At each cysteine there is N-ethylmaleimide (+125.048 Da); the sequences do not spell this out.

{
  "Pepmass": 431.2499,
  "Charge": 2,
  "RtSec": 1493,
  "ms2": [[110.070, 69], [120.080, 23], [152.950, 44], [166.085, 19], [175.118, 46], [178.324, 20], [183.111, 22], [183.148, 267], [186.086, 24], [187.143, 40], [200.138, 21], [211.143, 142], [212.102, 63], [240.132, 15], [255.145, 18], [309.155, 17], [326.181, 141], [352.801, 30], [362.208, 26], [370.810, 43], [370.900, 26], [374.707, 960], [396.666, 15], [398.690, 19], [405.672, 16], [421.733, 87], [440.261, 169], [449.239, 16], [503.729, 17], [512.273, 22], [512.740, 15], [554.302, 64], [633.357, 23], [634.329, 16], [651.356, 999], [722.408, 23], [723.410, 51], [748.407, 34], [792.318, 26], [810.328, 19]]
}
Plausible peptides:
* LPPNPAPR (99%)
Molecular formula: C39H64N12O10; Bonds covered: 5 of 7; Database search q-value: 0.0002; Stretches of unproven order: P5-P7
Identified fragments:
175.12 → y1
183.15 → a2
211.14 → b2
212.10 → int. PN
255.15 → y2-NH3
309.16 → int. PPN
326.18 → y6++
374.71 → y7++
440.26 → y4
554.30 → y5
634.33 → y6-NH3
651.36 → y6
748.41 → y7

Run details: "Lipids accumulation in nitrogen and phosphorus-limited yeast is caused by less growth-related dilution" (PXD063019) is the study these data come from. The study's record names Yarrowia lipolytica and Rhodotorula toruloides. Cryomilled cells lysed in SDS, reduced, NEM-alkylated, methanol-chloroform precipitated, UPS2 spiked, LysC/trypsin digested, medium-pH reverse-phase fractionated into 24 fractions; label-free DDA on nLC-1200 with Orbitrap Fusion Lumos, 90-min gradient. Conditions of this sample: strain: IFO0880; material: cells; method: label-free data-dependent acquisition, Orbitrap Fusion Lumos. Enzymatic digestion was performed using trypsin. Dissociation method: HCD.